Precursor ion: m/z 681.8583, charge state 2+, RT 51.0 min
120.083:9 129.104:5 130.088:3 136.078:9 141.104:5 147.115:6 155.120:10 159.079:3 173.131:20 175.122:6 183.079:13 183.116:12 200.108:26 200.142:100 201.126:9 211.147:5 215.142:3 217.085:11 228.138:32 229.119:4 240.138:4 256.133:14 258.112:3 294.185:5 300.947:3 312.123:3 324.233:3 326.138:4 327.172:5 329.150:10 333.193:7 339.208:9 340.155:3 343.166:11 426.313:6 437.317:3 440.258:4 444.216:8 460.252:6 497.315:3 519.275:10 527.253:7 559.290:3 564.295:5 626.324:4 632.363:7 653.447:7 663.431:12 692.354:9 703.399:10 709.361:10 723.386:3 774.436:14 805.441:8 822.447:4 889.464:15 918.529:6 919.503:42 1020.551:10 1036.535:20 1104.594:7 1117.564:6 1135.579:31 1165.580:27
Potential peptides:
* NIDTPLSNDVFK [confident]
Modified residues: none | Theoretical neutral mass: 1361.6827 Da | Error: +14.2 ppm | Backbone bonds with an ion: 7 of 11 | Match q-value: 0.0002 | Precursor neutral mass: 1361.702 Da
Fragment ions: y1 (147.115), y2 (294.185), y6 (709.361), y7 (822.447), y8 (919.503), y8^2 (460.252), y9 (1020.551), y10 (1135.579), b2 (228.138), b3 (343.166), b4 (444.216), y1-H2O (129.104), y1-NH3 (130.088), y10-H2O (1117.564), y10-H2O^2 (559.290), b3-NH3 (326.138), a2 (200.142), internal LS-CO (173.131), internal LS-H2O (183.116), internal LS (201.126), internal PL (211.147), internal DT (217.085), internal ID (229.119), internal PLSND (527.253), internal PLSNDV (626.324), Imm-F (120.083)
Probably mixed in: AQEFDAALWGTR, charge 2, m/z 682.84; its peaks: y1 (175.122), b2 (200.108), b3 (329.150), y3 (333.193), y4 (519.275), y5 (632.363), y6 (703.399), y7 (774.436), y8 (889.464), y9 (1036.535), y10 (1165.580)

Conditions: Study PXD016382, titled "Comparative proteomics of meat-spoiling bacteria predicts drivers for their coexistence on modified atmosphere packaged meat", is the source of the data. Proteolytic enzyme: trypsin. Spectra were acquired by HCD fragmentation; the instrument was Q Exactive HF-X.